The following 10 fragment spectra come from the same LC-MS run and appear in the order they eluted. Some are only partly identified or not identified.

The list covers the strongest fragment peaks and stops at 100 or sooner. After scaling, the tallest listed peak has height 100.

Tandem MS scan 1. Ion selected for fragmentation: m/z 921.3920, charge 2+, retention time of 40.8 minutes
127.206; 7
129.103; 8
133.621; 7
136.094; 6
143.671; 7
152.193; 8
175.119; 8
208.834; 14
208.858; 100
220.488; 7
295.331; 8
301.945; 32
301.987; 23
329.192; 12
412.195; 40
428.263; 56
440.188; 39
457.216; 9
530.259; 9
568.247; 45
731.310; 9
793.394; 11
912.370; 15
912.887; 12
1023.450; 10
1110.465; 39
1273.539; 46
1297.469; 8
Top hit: TSNHQYSDDSYDVGPR picked at isotope +1, 99%
Assigned peaks:
- 175.119: y1
- 329.192: y3
- 412.195: a4
- 428.263: y4
- 440.188: b4
- 568.247: b5
- 731.310: b6
- 793.394: y7
- 912.370: precursor-NH3^2
- 1023.450: y9
- 1110.465: y10
- 1273.539: y11

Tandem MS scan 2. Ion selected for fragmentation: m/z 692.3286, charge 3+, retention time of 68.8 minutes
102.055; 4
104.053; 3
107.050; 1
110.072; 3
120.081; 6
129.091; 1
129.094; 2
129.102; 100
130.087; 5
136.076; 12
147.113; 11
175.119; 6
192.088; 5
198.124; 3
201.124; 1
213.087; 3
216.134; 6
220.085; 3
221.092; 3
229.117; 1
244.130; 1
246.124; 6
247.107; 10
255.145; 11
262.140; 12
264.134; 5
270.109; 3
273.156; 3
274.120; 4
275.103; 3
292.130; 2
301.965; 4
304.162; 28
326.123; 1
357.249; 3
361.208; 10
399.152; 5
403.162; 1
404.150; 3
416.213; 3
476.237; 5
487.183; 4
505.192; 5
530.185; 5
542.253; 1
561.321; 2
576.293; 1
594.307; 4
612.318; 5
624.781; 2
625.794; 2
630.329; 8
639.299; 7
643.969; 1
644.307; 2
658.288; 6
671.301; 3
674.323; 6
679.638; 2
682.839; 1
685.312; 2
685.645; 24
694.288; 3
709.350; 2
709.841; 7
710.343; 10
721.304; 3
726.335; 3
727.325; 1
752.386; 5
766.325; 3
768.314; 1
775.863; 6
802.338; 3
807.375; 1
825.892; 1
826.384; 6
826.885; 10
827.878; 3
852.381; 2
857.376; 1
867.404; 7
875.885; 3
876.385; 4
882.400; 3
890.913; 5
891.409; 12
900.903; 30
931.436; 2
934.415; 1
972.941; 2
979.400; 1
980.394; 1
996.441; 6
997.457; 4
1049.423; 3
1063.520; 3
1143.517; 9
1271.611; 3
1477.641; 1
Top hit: GSKPGDEMKFEDIYDVDK picked at isotope +2, 90%
Assigned peaks:
- 102.055: E immonium
- 104.053: M immonium
- 120.081: F immonium
- 129.102: y1-H2O
- 130.087: y1-NH3
- 136.076: Y immonium
- 147.113: y1
- 244.130: y2-H2O
- 255.145: b3-H2O
- 262.140: y2
- 270.109: int(PGD)
- 273.156: b3
- 361.208: y3
- 399.152: int(PGDE)
- 476.237: y4
- 542.253: b6
- 639.299: y5
- 658.288: int(PGDEMK)
- 671.301: b7
- 685.645: precursor-H2O^3
- 752.386: y6
- 802.338: b8
- 852.381: y14^2
- 867.404: y7
- 900.903: y15^2
- 996.441: y8
- 1143.517: y9
- 1271.611: y10

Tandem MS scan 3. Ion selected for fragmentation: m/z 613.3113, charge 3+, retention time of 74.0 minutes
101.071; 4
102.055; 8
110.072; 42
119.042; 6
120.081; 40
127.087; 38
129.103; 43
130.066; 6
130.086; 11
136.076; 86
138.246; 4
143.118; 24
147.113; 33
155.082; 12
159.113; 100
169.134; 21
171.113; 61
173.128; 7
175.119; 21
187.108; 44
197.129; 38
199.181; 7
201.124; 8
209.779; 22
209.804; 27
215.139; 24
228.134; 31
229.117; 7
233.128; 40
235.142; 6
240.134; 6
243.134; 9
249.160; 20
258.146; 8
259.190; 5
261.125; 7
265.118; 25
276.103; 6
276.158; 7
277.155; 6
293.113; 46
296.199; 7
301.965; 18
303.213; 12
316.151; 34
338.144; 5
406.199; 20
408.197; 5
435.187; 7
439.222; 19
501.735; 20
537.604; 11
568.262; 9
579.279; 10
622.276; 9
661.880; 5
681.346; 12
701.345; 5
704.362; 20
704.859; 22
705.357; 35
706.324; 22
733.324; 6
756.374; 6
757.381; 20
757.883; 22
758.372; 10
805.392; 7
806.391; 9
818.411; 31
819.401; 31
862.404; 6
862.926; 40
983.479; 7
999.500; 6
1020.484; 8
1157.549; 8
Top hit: LGGPGSIVHW[+15.9949]HLEYEK, 75%; or another sequence or form, 25%
Assigned peaks:
- 102.055: E immonium
- 110.072: H immonium
- 129.103: y1-H2O
- 130.066: y2-NH3^2
- 130.086: y1-NH3
- 136.076: Y immonium
- 143.118: a2
- 147.113: y1
- 171.113: b2
- 228.134: b3
- 258.146: y2-H2O
- 276.158: y2
- 406.199: int(LEY)
- 439.222: y3
- 501.735: y7-H2O^2
- 537.604: y13^3
- 568.262: y4
- 579.279: y8^2
- 681.346: y5
- 757.381: y12^2
- 757.883: y12^2 M+1
- 818.411: y6
- 862.926: y15^2
- 1020.484: y7
- 1157.549: y8

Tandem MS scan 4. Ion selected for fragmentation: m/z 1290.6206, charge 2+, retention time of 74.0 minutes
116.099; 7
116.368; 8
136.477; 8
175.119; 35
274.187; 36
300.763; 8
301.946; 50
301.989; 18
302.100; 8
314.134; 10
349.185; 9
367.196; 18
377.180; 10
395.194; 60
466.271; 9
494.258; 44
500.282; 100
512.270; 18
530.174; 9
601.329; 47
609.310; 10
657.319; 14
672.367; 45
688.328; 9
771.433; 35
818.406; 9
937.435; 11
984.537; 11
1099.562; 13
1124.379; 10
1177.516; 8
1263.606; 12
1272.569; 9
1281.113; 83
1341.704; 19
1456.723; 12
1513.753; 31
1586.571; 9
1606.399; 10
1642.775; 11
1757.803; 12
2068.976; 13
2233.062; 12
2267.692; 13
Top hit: EPSVVYFDEGDNKDNVVATPEVR picked at isotope +1, 99%
Assigned peaks:
- 175.119: y1
- 274.187: y2
- 302.100: int(DEG)
- 314.134: b3
- 395.194: b4-H2O
- 494.258: b5-H2O
- 500.282: y4
- 512.270: b5
- 601.329: y5
- 657.319: b6-H2O
- 672.367: y6
- 771.433: y7
- 937.435: b8
- 984.537: y9
- 1099.562: y10
- 1281.113: precursor-H2O^2
- 1341.704: y12
- 1456.723: y13
- 1513.753: y14
- 1642.775: y15
- 1757.803: y16

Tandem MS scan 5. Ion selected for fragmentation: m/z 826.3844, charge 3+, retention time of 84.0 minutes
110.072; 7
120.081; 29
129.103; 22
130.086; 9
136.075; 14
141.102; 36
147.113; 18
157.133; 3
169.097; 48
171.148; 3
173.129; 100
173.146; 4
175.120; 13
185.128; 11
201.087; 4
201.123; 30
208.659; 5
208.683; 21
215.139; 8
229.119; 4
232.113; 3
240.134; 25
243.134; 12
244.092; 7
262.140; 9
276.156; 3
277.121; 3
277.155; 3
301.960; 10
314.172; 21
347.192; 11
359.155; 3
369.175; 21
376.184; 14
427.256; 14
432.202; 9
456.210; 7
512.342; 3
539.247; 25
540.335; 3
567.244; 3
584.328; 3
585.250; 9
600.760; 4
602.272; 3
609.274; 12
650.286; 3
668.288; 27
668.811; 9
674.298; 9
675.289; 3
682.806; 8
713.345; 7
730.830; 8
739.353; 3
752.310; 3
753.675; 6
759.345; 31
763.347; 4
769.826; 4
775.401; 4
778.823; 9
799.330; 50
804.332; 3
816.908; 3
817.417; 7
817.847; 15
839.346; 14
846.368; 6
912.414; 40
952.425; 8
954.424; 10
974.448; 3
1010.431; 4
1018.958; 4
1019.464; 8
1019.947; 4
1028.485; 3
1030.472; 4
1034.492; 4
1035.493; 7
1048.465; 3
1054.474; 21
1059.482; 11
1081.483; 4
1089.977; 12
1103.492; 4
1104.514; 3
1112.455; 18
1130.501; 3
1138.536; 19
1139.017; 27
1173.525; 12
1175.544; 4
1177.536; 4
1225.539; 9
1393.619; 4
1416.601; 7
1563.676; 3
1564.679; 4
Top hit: SLPAAESEKFNENFLMEYNDK picked at isotope +1, 99%
Assigned peaks:
- 120.081: F immonium
- 129.103: y1-H2O
- 130.086: y1-NH3
- 136.075: Y immonium
- 141.102: int(PA-CO)
- 147.113: y1
- 169.097: int(PA)
- 173.129: a2
- 201.087: int(AE)
- 201.123: b2
- 240.134: int(PAA)
- 244.092: int(NE)
- 262.140: y2
- 359.155: y3-NH3
- 369.175: int(PAAE)
- 376.184: y3
- 456.210: int(PAAES)
- 539.247: y4
- 585.250: int(PAAESE)
- 650.286: y5-H2O
- 668.288: y5
- 759.345: y19^3
- 799.330: y6
- 912.414: y7
- 954.424: y15^2
- 1010.431: y16-NH3^2
- 1018.958: y16^2
- 1019.464: y16^2 M+1
- 1054.474: y17^2
- 1059.482: y8
- 1081.483: y18-NH3^2
- 1089.977: y18^2
- 1173.525: y9
- 1416.601: y11
- 1563.676: y12
- 1564.679: y12 M+1

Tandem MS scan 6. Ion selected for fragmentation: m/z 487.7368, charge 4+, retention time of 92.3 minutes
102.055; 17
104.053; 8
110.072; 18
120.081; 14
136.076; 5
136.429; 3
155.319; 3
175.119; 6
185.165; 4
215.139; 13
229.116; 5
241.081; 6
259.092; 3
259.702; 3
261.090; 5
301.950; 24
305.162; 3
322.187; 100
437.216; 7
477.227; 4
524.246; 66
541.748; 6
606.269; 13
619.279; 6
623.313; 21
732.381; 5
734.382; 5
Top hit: KAHELNEMEELVSDFR picked at isotope +1, 99%
Assigned peaks:
- 102.055: E immonium
- 104.053: M immonium
- 110.072: H immonium
- 120.081: F immonium
- 175.119: y1
- 241.081: int(EE-H2O)
- 259.092: int(EE)
- 261.090: int(EM)
- 305.162: y2-NH3
- 322.187: y2
- 437.216: y3
- 477.227: b8^2
- 524.246: y4
- 541.748: b9^2
- 606.269: b10^2
- 619.279: y10-NH3^2
- 623.313: y5

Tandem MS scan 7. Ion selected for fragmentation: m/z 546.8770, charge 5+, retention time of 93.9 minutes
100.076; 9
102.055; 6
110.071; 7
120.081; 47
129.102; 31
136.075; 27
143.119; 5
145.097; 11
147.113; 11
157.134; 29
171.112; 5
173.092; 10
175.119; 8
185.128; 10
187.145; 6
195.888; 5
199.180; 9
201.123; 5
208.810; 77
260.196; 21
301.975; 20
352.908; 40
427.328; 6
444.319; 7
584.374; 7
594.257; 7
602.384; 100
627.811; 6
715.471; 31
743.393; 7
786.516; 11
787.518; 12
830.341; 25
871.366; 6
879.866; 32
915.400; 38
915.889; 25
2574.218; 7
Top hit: ATGDTHIDDHHTNEDVALAIGTALLK picked at isotope +2, 90%
Assigned peaks:
- 102.055: E immonium
- 110.071: H immonium
- 129.102: y1-H2O
- 143.119: int(VA-CO)
- 145.097: a2
- 147.113: y1
- 157.134: int(AL-CO)
- 171.112: int(VA)
- 173.092: b2
- 185.128: int(AL)
- 187.145: y3^2
- 260.196: y2
- 444.319: y4
- 584.374: y6-H2O
- 602.384: y6
- 715.471: y7
- 786.516: y8
- 787.518: y8 M+1
- 830.341: b15^2
- 871.366: b16-NH3^2
- 879.866: b16^2
- 915.400: b17^2

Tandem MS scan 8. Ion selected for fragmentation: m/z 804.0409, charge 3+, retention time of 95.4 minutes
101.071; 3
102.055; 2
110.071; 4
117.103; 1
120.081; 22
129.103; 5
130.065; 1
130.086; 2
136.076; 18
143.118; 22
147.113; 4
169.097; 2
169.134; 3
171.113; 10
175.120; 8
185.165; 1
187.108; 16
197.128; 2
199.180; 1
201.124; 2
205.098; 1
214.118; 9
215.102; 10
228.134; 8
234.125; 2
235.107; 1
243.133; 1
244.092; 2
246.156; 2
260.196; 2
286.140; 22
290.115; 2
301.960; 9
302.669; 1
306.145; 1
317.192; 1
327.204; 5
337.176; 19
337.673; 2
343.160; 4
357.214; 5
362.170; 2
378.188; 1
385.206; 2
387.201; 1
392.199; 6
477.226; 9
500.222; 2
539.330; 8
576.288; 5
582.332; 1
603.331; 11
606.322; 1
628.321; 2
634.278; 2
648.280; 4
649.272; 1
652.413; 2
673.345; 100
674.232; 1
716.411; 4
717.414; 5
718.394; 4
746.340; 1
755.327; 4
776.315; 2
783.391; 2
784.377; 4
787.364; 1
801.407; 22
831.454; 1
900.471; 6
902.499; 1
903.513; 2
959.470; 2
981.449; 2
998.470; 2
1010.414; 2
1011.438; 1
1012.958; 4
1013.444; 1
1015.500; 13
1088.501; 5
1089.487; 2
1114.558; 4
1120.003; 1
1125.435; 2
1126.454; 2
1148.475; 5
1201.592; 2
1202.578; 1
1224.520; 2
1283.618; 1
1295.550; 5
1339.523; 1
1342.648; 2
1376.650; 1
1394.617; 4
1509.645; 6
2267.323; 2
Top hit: GIDVDEM[+15.9949]EKDFVDVQPVC[+57.0215]AAR picked at isotope +1, 99%
Assigned peaks:
- 101.071: Q immonium
- 102.055: E immonium
- 120.081: F immonium
- 143.118: a2
- 169.134: int(PV-CO)
- 171.113: b2
- 175.120: y1
- 187.108: int(DV-CO)
- 197.128: int(PV)
- 215.102: int(DV)
- 228.134: int(VQ)
- 246.156: y2
- 286.140: b3
- 317.192: y3
- 337.176: y6^2
- 343.160: int(DVQ)
- 357.214: a4
- 362.170: int(DFV)
- 385.206: b4
- 477.226: y4
- 576.288: y5
- 648.280: b11^2
- 673.345: y6
- 755.327: b13^2
- 776.315: b7
- 784.377: y7-NH3
- 801.407: y7
- 900.471: y8
- 998.470: y9-NH3
- 1012.958: y17^2
- 1015.500: y9
- 1114.558: y10
- 1120.003: y19^2
- 1148.475: b10
- 1295.550: b11
- 1376.650: y12
- 1394.617: b12
- 1509.645: b13

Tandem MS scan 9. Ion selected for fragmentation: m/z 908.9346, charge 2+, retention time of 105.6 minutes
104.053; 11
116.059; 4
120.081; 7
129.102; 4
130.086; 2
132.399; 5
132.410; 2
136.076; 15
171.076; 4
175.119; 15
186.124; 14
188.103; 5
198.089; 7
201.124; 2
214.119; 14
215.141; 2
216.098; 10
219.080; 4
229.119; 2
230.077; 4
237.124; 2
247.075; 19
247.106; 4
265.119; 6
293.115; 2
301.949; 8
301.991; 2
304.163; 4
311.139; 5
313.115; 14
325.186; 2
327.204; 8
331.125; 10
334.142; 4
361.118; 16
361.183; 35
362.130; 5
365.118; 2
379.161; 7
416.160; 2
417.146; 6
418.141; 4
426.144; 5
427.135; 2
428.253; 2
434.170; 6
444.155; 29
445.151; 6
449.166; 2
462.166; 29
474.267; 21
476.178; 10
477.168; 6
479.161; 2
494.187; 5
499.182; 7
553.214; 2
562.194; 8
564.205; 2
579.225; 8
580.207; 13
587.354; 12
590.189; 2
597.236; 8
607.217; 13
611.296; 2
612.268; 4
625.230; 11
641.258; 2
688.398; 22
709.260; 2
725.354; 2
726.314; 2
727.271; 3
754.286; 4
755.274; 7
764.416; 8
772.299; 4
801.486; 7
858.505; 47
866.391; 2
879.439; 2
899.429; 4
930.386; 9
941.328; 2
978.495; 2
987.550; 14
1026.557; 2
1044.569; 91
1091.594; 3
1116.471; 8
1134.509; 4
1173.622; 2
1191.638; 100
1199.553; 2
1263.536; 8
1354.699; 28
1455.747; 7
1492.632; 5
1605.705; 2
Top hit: MDNTYFGEGLTLLGER picked at isotope +1, 99%
Assigned peaks:
- 104.053: M immonium
- 120.081: F immonium
- 136.076: Y immonium
- 175.119: y1
- 188.103: int(NT-CO)
- 198.089: int(NT-H2O)
- 215.141: int(LT)
- 216.098: int(NT)
- 219.080: a2
- 230.077: int(DN)
- 237.124: int(TY-CO)
- 247.075: b2
- 247.106: int(TY-H2O)
- 265.119: int(TY)
- 304.163: y2
- 311.139: int(YF)
- 313.115: int(DNT-H2O)
- 331.125: int(DNT)
- 334.142: int(FGE)
- 361.118: b3
- 361.183: y3
- 379.161: int(NTY)
- 434.170: a4
- 444.155: b4-H2O
- 462.166: b4
- 474.267: y4
- 494.187: int(DNTY)
- 587.354: y5
- 597.236: a5
- 607.217: b5-H2O
- 625.230: b5
- 688.398: y6
- 754.286: b6-H2O
- 755.274: b6-NH3
- 772.299: b6
- 801.486: y7
- 858.505: y8
- 899.429: precursor-H2O^2
- 941.328: b8-NH3
- 987.550: y9
- 1026.557: y10-H2O
- 1044.569: y10
- 1173.622: y11-H2O
- 1191.638: y11
- 1354.699: y12
- 1455.747: y13

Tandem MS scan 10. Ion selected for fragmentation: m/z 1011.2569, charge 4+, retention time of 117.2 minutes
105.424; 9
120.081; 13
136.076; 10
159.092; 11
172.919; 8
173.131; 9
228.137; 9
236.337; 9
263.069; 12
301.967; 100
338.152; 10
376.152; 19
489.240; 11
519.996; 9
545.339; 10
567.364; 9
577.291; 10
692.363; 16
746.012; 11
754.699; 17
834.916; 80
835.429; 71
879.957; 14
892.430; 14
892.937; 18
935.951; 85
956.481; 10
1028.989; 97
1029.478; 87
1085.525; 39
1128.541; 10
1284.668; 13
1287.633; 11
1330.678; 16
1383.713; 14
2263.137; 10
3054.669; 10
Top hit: IERPITMDAGSLVLM[+15.9949]DLLWSDPTENDSIEGLRPNAR picked at isotope +1, 90%
Assigned peaks:
- 159.092: W immonium
- 263.069: int(M[+15.9949]D)
- 376.152: int(LM[+15.9949]D)
- 489.240: int(LM[+15.9949]DL)
- 577.291: b11-H2O^2
- 692.363: b13^2
- 834.916: y15^2
- 879.957: b16^2
- 892.430: y16^2
- 892.937: y16^2 M+1
- 935.951: y17^2
- 956.481: b8
- 1028.989: y18^2
- 1085.525: y19^2
- 1284.668: b12
- 1383.713: b13

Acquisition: This sample is of Arabidopsis thaliana origin. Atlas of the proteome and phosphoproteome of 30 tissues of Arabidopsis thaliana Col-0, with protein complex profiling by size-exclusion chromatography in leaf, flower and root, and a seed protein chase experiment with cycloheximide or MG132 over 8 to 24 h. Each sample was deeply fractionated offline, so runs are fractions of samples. The sample: strain: Columbia-0; genotype: wild type. Digestion: trypsin. Recorded with HCD fragmentation (instrument: Q Exactive HF).